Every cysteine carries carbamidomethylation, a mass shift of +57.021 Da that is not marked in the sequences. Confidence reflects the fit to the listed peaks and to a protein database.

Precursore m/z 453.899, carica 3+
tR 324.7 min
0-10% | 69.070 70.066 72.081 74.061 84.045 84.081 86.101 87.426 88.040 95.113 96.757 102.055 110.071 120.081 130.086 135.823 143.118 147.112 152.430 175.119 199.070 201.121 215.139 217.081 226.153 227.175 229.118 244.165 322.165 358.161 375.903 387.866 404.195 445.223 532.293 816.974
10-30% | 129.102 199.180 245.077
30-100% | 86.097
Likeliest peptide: LIDEIDEKCPK - fair, 80%; alternatively LLDEIDEKCPK - speculative, 15%
Observed mass: 1358.675 Da
Peak assignments, taking the likeliest candidate: 70.066 = immonium P, 74.061 = y1^2, 84.045 = immonium E-H2O, 84.081 = immonium K-NH3, 86.097 = immonium L/I, 88.040 = immonium D, 102.055 = immonium E, 129.102 = y1-H2O, 130.086 = y1-NH3, 147.112 = y1, 199.180 = a2, 201.121 = internal ID-CO, 217.081 = internal DE-CO, 226.153 = y2-H2O, 227.175 = b2, 229.118 = internal ID, 244.165 = y2, 245.077 = internal DE, 322.165 = y5-H2O^2, 358.161 = internal IDE, 404.195 = y3, 445.223 = y7^2, 532.293 = y4

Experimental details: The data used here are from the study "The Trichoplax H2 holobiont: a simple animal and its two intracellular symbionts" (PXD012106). The biological material was derived from Trichoplax sp. H2. The sample: material: whole animals. Enzyme used for proteolysis: trypsin. Note that the data were acquired on Q Exactive with HCD fragmentation.